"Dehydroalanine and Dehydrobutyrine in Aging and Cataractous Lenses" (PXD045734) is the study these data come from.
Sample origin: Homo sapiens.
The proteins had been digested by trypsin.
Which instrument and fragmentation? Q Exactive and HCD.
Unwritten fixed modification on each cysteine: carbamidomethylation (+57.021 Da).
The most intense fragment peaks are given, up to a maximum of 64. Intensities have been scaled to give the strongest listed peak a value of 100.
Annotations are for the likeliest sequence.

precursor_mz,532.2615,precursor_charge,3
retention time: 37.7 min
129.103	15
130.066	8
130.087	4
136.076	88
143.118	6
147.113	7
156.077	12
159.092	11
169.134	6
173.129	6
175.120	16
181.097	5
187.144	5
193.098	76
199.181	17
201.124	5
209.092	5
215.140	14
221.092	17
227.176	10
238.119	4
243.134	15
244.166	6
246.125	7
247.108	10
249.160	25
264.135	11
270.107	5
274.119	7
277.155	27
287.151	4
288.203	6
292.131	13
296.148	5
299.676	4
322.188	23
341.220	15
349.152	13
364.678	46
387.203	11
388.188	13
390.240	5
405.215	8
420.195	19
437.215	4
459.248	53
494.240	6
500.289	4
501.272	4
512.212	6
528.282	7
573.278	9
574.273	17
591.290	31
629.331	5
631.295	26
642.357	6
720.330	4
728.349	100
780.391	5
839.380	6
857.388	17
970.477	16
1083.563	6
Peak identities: 156.077 (y_1 +H) | 459.248 (y_3 +FR) | 574.273 (y_4 +D) | 631.295 (y_5 +G) | 728.349 (y_6 +P) | 364.678 (y_6^2) | 857.388 (y_7 +E) | 970.477 (y_8 +L) | 1083.563 (y_9 +L) | 221.092 (b_2 +GY) | 349.152 (b_3 +Q) | 512.212 (b_4 +Y) | 839.380 (y_7-18) | 420.195 (y_7-18^2) | 193.098 (a_2) | 199.181 (internal LL-28) | 215.140 (internal LE-28) | 227.176 (internal LL) | 243.134 (internal LE) | 249.160 (internal YL-28) | 264.135 (internal YQ-28) | 270.107 (internal PGD) | 277.155 (internal YL) | 292.131 (internal YQ) | 390.240 (internal YLL) | 405.215 (internal QYL) | 573.278 (internal PGDFR) | 136.076 (imm(Y))
Possible sequences:
- GYQYLLEPGDFRH | confident, 99%
Modified residues: none | Chemical formula: C74H103N19O21 | Mass error: +3.2 ppm | Protein match: Beta-crystallin B1 (CRYBB1, P53674) | Organism: Homo sapiens | Observed mass: 1593.763 Da